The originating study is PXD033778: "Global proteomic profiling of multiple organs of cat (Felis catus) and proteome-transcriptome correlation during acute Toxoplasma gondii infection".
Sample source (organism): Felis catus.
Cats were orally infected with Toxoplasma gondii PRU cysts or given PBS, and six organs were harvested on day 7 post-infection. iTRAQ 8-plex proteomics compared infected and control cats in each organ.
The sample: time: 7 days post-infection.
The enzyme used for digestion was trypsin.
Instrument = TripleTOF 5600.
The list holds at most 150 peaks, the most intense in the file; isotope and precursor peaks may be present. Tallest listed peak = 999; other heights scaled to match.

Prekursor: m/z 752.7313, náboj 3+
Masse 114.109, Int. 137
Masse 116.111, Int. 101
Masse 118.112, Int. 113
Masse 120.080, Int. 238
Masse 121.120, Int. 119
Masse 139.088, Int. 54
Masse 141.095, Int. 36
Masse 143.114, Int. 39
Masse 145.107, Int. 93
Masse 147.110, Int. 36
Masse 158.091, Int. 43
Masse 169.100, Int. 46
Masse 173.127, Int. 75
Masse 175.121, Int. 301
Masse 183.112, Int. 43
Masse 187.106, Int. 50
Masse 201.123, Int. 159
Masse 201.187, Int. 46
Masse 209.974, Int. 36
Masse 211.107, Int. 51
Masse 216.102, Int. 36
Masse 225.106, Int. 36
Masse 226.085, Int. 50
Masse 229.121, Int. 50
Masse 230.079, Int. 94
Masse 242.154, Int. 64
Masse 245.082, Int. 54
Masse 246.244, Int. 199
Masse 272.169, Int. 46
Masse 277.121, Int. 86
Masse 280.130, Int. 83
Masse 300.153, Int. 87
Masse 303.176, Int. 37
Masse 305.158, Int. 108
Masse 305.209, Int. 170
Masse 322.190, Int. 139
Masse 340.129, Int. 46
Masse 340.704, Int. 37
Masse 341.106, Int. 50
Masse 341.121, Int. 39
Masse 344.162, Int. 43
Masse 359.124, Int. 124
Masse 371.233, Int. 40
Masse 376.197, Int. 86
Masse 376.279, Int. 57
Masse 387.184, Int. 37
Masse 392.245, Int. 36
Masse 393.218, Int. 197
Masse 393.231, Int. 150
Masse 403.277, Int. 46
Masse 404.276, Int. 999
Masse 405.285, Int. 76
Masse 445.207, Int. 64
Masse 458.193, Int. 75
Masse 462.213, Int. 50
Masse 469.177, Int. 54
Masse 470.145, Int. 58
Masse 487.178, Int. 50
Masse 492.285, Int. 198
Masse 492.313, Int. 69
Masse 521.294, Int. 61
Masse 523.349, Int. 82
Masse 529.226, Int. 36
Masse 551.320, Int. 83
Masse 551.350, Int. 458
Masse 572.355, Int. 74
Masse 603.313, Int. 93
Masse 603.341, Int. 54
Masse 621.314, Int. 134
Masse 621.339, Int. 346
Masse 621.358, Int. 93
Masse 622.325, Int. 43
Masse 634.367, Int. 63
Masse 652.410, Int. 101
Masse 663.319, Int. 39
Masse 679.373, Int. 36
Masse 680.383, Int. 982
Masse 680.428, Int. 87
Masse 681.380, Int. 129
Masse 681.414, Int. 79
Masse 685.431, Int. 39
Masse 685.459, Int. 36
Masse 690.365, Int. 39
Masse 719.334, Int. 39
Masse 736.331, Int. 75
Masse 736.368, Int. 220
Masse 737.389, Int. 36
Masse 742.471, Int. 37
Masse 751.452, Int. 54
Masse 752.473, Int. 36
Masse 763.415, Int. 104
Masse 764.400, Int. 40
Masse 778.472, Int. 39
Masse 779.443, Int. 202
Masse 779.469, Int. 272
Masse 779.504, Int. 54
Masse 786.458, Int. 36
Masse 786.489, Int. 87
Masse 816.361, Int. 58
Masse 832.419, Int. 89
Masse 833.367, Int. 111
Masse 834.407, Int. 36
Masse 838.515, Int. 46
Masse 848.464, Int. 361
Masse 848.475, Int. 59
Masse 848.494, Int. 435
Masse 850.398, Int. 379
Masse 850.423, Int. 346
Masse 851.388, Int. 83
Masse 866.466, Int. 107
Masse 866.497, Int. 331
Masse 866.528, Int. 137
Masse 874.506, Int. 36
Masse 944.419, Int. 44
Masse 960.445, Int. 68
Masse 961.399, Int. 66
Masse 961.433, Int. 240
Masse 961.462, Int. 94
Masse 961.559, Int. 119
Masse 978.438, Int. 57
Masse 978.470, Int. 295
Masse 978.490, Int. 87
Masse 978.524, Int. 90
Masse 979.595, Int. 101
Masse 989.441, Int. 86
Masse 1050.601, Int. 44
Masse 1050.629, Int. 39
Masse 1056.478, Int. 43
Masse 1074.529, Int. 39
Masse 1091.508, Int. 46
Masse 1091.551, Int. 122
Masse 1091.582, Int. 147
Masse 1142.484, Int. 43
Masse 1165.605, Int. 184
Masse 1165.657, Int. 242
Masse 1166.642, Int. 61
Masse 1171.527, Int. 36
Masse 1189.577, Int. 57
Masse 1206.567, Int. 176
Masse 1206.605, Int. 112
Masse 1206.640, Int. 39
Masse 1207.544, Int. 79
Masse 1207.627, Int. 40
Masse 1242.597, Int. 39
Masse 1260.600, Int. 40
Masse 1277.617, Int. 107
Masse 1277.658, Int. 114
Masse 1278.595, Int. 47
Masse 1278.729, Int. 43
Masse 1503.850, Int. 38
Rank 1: [iTRAQ8plex]-VFEVSLADLQNDEVAFR
ID confidence: 99%
PTMs: an iTRAQ 8-plex tag on the N-terminus | Calculated monoisotopic mass: 2255.1741 Da | Precursor mass error: -0.9 ppm | Backbone bonds with an ion: 16 of 16 | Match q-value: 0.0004
Peak annotations: 114.109 tag reporter, 116.111 tag reporter, 118.112 tag reporter, 121.120 tag reporter, 158.091 y1-NH3, 175.121 y1, 183.112 SL-H2O internal, 201.123 SL internal, 211.107 EV-H2O internal, 229.121 EV internal, 230.079 ND internal, 277.121 FE internal, 305.158 y2-NH3, 322.190 y2, 359.124 NDE internal, 371.233 VSLA internal, 376.197 y3-NH3, 376.279 a1, 393.231 y3, 404.276 b1, 458.193 NDEV internal, 487.178 QNDE internal, 492.285 y4, 523.349 a2, 551.350 b2, 603.313 y5-H2O, 621.339 y5, 652.410 a3, 680.383 b3, 719.334 y6-NH3, 736.368 y6, 779.469 b4, 833.367 y7-NH3, 848.475 b5-H2O, 850.398 y7, 866.497 b5, 960.445 y8-H2O, 961.433 y8-NH3, 961.559 b6-H2O, 978.470 y8, 979.595 b6, 1050.629 b7, 1074.529 y9-NH3, 1091.551 y9, 1165.657 b8, 1189.577 y10-NH3, 1206.567 y10, 1260.600 y11-NH3, 1277.617 y11, 1278.729 b9